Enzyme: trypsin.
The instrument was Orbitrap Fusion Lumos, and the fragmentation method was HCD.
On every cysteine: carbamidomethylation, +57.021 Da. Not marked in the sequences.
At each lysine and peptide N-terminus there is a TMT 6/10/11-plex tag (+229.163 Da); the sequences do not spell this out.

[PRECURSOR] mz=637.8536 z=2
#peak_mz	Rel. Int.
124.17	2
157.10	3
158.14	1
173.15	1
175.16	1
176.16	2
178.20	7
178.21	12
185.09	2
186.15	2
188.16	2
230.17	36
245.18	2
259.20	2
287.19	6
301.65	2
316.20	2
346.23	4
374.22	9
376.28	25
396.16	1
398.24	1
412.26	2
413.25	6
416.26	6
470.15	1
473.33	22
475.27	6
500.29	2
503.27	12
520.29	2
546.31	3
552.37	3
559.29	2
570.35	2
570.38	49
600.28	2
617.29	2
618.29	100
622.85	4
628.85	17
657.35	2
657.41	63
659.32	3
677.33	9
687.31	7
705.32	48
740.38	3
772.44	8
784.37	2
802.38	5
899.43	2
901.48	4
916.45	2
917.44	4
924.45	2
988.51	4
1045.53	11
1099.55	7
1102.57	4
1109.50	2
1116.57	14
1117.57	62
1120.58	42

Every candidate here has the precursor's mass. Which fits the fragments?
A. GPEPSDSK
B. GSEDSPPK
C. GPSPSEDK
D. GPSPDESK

Select B (GSEDSPPK).

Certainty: 0.99
Assigned peaks: int SP-28 (157.10); int SP (185.09); tag ion (230.17); a1 (259.20); b1 (287.19); a2 (346.23); b2 (374.22); y1 (376.28); y2 (473.33); a3 (475.27); b3 (503.27); y3-18 (552.37); y3 (570.38); b4-18 (600.28); b4 (618.29); precursor-18^2+ (628.85); y4 (657.41); a5 (677.33); b5-18 (687.31); b5 (705.32); y5 (772.44); b6-18 (784.37); b6 (802.38); b7 (899.43); y6 (901.48); y7 (988.51)